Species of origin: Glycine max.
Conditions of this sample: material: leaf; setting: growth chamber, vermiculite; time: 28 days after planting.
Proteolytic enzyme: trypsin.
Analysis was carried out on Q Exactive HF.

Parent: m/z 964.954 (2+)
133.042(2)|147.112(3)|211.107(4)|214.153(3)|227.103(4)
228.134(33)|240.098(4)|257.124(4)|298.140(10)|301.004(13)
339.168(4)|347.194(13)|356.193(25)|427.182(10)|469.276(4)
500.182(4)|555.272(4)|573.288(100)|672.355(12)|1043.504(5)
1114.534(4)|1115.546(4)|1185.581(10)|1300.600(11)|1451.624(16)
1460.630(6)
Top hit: VQQLC[Carbamidomethyl]DAANQEVPEAEK
Confidence: near certain, 99%
Mods: carbamidomethylation on C5
Share of listed intensity explained: 87%
Neutral mass: 1927.893 Da
Fragment ions:
* 133.042 = immonium C(cam)
* 147.112 = y1
* 211.107 = b2-NH3
* 227.103 = PE internal
* 228.134 = b2
* 257.124 = QQ internal
* 298.140 = PEA internal
* 339.168 = b3-NH3
* 347.194 = y3
* 356.193 = b3
* 427.182 = PEAE internal
* 469.276 = b4
* 555.272 = y5-H2O
* 573.288 = y5
* 672.355 = y6
* 1043.504 = y9
* 1114.534 = y10
* 1115.546 = y10 iso1
* 1185.581 = y11
* 1300.600 = y12
* 1460.630 = y13